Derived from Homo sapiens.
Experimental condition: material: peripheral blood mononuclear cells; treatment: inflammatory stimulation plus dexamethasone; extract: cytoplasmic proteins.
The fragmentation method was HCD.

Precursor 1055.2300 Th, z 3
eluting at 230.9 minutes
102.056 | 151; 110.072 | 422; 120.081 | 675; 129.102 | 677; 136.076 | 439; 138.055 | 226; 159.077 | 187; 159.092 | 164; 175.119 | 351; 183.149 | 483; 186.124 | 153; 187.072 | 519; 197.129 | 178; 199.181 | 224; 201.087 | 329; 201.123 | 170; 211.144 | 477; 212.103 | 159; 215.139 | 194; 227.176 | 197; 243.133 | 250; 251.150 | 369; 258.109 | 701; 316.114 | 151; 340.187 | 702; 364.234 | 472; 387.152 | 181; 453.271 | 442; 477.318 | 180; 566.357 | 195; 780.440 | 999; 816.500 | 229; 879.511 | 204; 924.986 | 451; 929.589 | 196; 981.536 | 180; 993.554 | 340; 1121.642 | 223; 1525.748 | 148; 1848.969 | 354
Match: ADAEPLEIILHLPLLC[Carbamidomethyl]EDKNVPYVFVR
Conf.: fairly confident, 90%
Molecular formula: C146H231N35O41S; Theoretical neutral mass: 3162.6787 Da; Precursor mass error: -3.3 ppm; Share of listed intensity explained: 85%; Bonds covered: 11 of 26; Source protein: NHP2-like protein 1 (SNU13, P55769); Protein positions: 58-84; Measured neutral mass: 3162.668 Da
Peak identities:
102.056 | 151 [imm E]; 110.072 | 422 [imm H]; 120.081 | 675 [imm F]; 129.102 | 677 [?]; 136.076 | 439 [imm Y]; 138.055 | 226 [?]; 159.077 | 187 [a_2]; 159.092 | 164 [?]; 175.119 | 351 [y_1]; 183.149 | 483 [PL-CO internal]; 186.124 | 153 [?]; 187.072 | 519 [b_2]; 197.129 | 178 [VP internal]; 199.181 | 224 [II-CO internal]; 201.087 | 329 [AE internal]; 201.123 | 170 [?]; 211.144 | 477 [PL internal]; 212.103 | 159 [?]; 215.139 | 194 [LE-CO internal]; 227.176 | 197 [II internal]; 243.133 | 250 [LE internal]; 251.150 | 369 [LH internal]; 258.109 | 701 [b_3]; 316.114 | 151 [DAE internal]; 340.187 | 702 [EPL internal]; 364.234 | 472 [ILH internal]; 387.152 | 181 [b_4]; 453.271 | 442 [PLEI internal]; 477.318 | 180 [IILH internal]; 566.357 | 195 [PLEII internal]; 780.440 | 999 [y_6]; 816.500 | 229 [?]; 879.511 | 204 [y_7]; 924.986 | 451 [y_15++]; 929.589 | 196 [?]; 981.536 | 180 [y_16++]; 993.554 | 340 [y_8]; 1121.642 | 223 [y_9]; 1525.748 | 148 [y_12]; 1848.969 | 354 [y_15]